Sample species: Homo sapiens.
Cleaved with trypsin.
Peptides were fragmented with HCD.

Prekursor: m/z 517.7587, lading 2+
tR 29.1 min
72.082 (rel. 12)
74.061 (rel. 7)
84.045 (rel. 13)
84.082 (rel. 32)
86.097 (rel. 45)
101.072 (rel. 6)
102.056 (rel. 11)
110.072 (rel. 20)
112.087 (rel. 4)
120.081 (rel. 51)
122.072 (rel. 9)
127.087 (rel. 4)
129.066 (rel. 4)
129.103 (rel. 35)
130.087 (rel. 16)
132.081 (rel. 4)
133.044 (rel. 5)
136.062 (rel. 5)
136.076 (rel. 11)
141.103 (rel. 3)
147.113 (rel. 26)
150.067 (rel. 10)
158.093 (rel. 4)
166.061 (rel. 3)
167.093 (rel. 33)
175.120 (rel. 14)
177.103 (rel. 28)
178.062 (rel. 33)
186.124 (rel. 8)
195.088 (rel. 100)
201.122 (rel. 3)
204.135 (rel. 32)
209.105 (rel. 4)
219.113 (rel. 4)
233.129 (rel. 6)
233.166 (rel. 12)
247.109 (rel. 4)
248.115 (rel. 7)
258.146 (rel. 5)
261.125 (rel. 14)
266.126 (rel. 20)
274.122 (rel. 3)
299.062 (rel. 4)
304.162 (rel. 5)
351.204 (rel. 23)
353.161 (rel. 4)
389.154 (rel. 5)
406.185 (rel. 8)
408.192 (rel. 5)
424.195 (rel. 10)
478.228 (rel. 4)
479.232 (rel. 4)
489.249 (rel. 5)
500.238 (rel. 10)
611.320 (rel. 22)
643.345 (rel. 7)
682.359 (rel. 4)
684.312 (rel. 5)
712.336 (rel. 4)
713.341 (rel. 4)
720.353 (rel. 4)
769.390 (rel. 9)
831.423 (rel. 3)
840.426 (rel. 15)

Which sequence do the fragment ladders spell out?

The precursor is at m/z 517.7587, its charge is 2+, and its neutral mass is 1033.503 Da.

y series | from C-terminus | start H2O + H+ (19.018):
y1 147.113: +128.095 = K
y2 204.135: +57.022 = G
y3 351.204: +147.069 = F
y5 611.320: +260.116 = a gap that may be L/I + M(+15.99), or P + Y (this step gives no order)
y6 682.359: +71.039 = A
y7 769.390: +87.031 = S
y8 840.426: +71.036 = A
Last y ion to whole peptide (MH+): 194.08 = a gap that may be G + H (this step gives no order)

b ions in order from the N-terminus, measured from a proton (1.007):
b2 195.088: +194.081 = a gap that may be G + H (this step gives no order)
b3 266.126: +71.038 = A
b4 353.161: +87.035 = S
b5 424.195: +71.034 = A
b7 684.312: +260.117 = a gap that may be L/I + M(+15.99), or P + Y (this step gives no order)
Delta mass, final b ion to full peptide (MH+ minus water): 332.19 = residues left unassigned

The steps fix <gap 194.081>ASA<gap 260.117>FGK, where a mass stands for residues that they leave open.

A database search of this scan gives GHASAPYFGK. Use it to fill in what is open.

Gap 194.081 -> GH (194.080)
Gap 260.117 -> PY (260.116)
Calculated mass 1033.498 Da; observed 1033.503 Da.

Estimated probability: 99%
Ion assignments: 84.082 -> K-NH3 immonium, 110.072 -> H immonium, 120.081 -> F immonium, 129.103 -> y1-H2O, 130.087 -> y1-NH3, 136.076 -> Y immonium, 147.113 -> y1, 167.093 -> a2, 186.124 -> y2-H2O, 195.088 -> b2, 204.135 -> y2, 209.105 -> int(HA), 248.115 -> b3-H2O, 261.125 -> b6^2, 266.126 -> b3, 351.204 -> y3, 353.161 -> b4, 406.185 -> b5-H2O, 408.192 -> int(PYF), 424.195 -> b5, 479.232 -> int(APYF), 489.249 -> y9^2, 611.320 -> y5, 682.359 -> y6, 684.312 -> b7, 769.390 -> y7, 840.426 -> y8